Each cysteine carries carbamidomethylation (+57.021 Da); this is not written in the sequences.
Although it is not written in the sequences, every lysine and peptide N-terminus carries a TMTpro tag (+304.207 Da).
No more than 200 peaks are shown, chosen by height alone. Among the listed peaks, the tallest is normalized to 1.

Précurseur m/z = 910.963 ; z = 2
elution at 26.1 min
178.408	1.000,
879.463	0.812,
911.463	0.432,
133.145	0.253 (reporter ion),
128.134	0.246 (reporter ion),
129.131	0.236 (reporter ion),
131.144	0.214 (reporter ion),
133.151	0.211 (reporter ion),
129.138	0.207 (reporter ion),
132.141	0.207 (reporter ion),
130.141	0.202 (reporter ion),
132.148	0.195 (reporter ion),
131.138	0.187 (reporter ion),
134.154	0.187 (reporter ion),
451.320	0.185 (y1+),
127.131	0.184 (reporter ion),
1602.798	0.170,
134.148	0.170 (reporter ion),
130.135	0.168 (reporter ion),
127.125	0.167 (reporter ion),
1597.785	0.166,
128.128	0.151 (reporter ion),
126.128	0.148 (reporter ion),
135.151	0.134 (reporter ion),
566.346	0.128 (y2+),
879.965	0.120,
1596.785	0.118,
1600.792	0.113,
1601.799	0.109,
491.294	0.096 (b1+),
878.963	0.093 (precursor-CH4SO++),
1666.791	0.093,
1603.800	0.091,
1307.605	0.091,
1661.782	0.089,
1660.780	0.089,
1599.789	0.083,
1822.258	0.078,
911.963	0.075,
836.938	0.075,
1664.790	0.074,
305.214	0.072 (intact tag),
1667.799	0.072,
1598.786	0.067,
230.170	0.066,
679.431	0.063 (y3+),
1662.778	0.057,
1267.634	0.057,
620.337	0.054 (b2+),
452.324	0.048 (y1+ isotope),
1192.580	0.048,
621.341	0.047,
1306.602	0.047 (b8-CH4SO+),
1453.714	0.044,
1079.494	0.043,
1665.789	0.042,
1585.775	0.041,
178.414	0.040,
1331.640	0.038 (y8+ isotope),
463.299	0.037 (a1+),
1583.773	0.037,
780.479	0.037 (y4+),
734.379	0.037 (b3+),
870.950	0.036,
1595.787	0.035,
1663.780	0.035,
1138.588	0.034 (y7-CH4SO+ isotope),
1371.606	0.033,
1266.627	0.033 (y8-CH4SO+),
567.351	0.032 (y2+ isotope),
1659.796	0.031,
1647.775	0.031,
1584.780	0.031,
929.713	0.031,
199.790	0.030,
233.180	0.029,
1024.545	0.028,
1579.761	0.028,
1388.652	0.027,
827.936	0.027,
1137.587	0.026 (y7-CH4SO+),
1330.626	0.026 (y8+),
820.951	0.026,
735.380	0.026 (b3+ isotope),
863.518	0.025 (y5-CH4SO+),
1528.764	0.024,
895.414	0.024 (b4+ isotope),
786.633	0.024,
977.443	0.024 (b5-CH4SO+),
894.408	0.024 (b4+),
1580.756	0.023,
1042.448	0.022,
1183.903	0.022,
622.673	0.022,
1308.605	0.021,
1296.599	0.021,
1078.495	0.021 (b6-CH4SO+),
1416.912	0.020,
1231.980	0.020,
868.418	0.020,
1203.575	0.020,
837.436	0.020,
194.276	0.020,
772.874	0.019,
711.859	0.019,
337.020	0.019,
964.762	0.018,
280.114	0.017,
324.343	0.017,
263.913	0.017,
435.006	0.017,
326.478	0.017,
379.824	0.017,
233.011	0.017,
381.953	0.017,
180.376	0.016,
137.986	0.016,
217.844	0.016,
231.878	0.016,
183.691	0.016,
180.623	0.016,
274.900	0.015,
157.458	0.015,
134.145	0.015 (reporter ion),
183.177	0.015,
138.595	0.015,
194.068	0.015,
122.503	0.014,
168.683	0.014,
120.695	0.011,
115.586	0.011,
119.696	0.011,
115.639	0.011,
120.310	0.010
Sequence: WENCM[Oxidation]TIDK
Probability correct: 0.90
Modified residues: oxidation on M5
Molecular formula: C66[13C]14H127N15[15N]4O24S2
Theoretical neutral mass: 1819.9094 Da
Explained intensity: 45%
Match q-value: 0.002
Protein match: Plasma alpha-L-fucosidase (FUCA2, Q9BTY2)
Protein positions: 291-299
Organism: Homo sapiens

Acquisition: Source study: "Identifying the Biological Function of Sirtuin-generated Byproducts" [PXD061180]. Sample species: Homo sapiens. The peptides result from digestion with trypsin. For these measurements the instrument was Orbitrap Fusion Lumos and fragmentation was done by HCD.